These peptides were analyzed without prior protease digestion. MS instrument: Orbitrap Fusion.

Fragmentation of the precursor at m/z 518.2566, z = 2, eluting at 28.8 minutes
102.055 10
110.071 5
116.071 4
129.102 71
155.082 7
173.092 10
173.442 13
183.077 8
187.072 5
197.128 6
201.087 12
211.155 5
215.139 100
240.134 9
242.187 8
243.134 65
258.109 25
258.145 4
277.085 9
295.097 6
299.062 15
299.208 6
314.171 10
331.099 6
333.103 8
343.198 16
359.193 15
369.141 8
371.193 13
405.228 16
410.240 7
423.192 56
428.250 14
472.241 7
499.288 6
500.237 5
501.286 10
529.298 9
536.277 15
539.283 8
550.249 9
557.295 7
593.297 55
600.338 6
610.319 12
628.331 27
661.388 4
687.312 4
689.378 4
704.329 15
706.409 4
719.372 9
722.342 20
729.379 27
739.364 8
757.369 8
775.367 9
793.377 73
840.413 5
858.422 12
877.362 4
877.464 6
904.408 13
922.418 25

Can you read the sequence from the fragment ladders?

Charge 2+ and m/z 518.2566 put the neutral mass of the precursor at 1034.499 Da.

Reading the y ions from the C-terminus, with water plus a proton (19.018) as the start:
y2 295.097: +276.079 = a gap, perhaps E + M(+15.99)
y3 423.192: +128.095 = K
y4 536.277: +113.085 = L/I
y5 593.297: +57.020 = G
y6 722.342: +129.045 = E
y7 793.377: +71.035 = A
y8 922.418: +129.041 = E
Subtracting the last y ion from MH+: 113.09 = L/I

b series, read from the N-terminus, starting from a proton (1.007):
b2 243.134: +242.127 = a gap, perhaps E + L/I, or K + N
b3 314.171: +71.037 = A
b 500.237: +186.066 = a gap, perhaps W, or A + D, or E + G

Reading, N- to C-terminus: LEAEGLK{276.079} (unresolved stretches are given as masses). L = Leu or Ile.

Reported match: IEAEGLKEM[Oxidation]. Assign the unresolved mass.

EM[Oxidation] accounts for the 276.079 gap (calc. 276.078).
Calculated mass 1034.495 Da; observed 1034.499 Da.

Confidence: 0.99
Peak identities: 295.097 (y2), 423.192 (y3), 536.277 (y4), 593.297 (y5), 722.342 (y6), 793.377 (y7), 922.418 (y8), 243.134 (b2), 314.171 (b3), 500.237 (b5), 277.085 (y2-H2O), 359.193 (y3-CH4SO), 529.298 (y5-CH4SO), 704.329 (y6-H2O), 729.379 (y7-CH4SO), 775.367 (y7-H2O), 858.422 (y8-CH4SO), 904.408 (y8-H2O), 215.139 (a2), 472.241 (a5), 173.092 (EA-CO internal), 183.077 (EA-H2O internal), 187.072 (EG internal), 201.087 (EA internal), 240.134 (KE-H2O internal), 242.187 (LK internal), 258.109 (AEG internal), 258.145 (KE internal), 299.208 (GLK internal), 371.193 (AEGL internal), 428.250 (EGLK internal), 102.055 (immonium E)